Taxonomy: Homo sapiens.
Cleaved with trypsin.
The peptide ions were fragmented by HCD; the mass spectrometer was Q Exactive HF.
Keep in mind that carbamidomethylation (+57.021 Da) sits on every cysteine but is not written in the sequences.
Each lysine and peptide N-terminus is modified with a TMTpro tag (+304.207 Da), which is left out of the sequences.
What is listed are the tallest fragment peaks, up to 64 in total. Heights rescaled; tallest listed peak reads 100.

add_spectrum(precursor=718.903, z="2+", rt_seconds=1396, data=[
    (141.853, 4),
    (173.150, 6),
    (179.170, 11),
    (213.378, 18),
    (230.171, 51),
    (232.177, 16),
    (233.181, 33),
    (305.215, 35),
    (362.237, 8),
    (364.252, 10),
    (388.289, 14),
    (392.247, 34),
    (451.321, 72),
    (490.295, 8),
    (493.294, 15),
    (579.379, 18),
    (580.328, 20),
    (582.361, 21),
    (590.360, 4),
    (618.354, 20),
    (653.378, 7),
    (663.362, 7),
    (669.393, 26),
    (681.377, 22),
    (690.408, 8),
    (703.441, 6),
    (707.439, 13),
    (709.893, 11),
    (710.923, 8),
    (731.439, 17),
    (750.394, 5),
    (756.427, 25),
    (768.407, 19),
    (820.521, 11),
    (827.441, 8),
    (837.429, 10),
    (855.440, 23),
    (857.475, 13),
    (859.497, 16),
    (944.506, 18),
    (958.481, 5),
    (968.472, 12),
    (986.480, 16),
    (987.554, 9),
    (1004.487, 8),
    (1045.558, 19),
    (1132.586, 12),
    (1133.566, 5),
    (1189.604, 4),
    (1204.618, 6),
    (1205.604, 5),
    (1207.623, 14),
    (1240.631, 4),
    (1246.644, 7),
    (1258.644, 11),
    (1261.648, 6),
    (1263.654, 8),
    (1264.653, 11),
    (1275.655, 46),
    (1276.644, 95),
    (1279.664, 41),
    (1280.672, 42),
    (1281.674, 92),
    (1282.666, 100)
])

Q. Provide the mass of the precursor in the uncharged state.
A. The calculation (m/z − 1.00728) × 2 returns 1435.791 Da.

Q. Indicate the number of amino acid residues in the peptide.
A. Length: 8 residues.

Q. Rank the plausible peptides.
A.
1. STSTSSMK - very high, 99%

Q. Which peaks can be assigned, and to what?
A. 451.321 y1, 582.361 y2, 669.393 y3, 756.427 y4, 857.475 y5, 944.506 y6, 1045.558 y7, 392.247 b1, 493.294 b2, 580.328 b3, 681.377 b4, 768.407 b5, 855.440 b6, 986.480 b7, 663.362 b4-H2O, 750.394 b5-H2O, 837.429 b6-H2O, 968.472 b7-H2O, 364.252 a1, 653.378 a4, 827.441 a6, 958.481 a7, 709.893 precursor-H2O^2+, 305.215 tag ion

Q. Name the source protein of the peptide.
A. Microtubule-associated protein 4 (MAP4, P27816), residues 863 to 870.

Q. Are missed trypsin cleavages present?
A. No site was missed.

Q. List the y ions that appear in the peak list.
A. y1, y2, y3, y4, y5, y6 and y7.

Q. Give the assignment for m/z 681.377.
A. You are looking at b4 at m/z 681.377, which corresponds to the first 4 residues (STST), charge 1+.